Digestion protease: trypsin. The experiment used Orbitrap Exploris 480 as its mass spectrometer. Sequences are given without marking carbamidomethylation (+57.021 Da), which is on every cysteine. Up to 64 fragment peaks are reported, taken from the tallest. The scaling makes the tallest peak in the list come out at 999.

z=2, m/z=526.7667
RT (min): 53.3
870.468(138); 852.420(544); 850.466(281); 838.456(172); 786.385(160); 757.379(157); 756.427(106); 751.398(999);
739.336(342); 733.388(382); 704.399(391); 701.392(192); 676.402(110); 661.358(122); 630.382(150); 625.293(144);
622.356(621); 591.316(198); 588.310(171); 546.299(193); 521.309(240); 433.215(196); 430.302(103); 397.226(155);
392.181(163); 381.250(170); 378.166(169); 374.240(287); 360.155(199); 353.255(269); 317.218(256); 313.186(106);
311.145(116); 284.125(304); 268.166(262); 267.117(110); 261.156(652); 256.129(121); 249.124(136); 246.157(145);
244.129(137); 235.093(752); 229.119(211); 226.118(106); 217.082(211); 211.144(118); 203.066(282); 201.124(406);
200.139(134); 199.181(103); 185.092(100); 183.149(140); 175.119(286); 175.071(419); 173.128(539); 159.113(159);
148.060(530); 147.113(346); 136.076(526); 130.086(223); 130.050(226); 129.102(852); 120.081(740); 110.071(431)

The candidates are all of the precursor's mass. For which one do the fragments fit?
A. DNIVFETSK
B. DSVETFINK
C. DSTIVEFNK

B, which is DSVETFINK. Counting the matched b and y ions gives 1 for A, 8 for B and 4 for C.

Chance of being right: 99%
Matched peaks: 120.081: immonium F; 129.102: y1-18; 130.086: y1-17; 147.113: y1; 175.071: a2; 203.066: b2; 244.129: y2-17; 261.156: y2; 284.125: b3-18; 360.155: internal-ETF-18; 374.240: y3; 378.166: internal-ETF; 521.309: y4; 622.356: y5; 733.388: y6-18; 751.398: y6; 850.466: y7